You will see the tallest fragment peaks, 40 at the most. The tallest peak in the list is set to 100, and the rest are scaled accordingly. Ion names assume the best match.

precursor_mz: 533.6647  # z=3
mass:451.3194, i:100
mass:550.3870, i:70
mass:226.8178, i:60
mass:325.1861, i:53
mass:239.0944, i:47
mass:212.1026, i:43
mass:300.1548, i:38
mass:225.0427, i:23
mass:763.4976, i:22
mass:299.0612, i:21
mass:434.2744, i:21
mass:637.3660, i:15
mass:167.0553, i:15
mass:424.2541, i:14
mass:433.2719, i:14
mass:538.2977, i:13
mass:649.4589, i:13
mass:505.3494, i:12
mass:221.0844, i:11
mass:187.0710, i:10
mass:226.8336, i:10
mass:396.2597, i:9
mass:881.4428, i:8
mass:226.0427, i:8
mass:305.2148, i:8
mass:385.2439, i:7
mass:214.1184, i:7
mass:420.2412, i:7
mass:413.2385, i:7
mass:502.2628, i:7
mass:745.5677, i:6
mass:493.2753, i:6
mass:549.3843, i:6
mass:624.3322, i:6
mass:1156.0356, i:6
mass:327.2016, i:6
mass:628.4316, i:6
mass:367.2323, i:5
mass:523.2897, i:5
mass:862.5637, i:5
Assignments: b2 at 187.0710 | b3 at 300.1548 | intact tag at 305.2148 | int(IPN) at 325.1861 | int(NLV) at 327.2016 | a4 at 385.2439 | b4 at 413.2385 | int(PNLV) at 424.2541 | y1 at 451.3194 | int(PNLVN) at 538.2977 | y2 at 550.3870 | b6 at 624.3322 | int(PNLVNV) at 637.3660 | y3 at 649.4589 | y4 at 763.4976 | y5 at 862.5637
Proposed peptide: ADLIPNLVNVVK[TMTpro]
Estimated confidence: 0.99
PTMs: a TMTpro tag on K12 | Calculated mass: 1597.9728 Da | Share of listed intensity explained: 52% | Bonds covered: 9 of 11 | Source protein: Probable lipoprotein (lemA, Q6MNN7) | Position in protein: 46-57 | Taxon: Bdellovibrio bacteriovorus | Observed mass: 1597.972 Da

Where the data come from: Proteolytic enzyme: trypsin. Instrument | Orbitrap Fusion Lumos.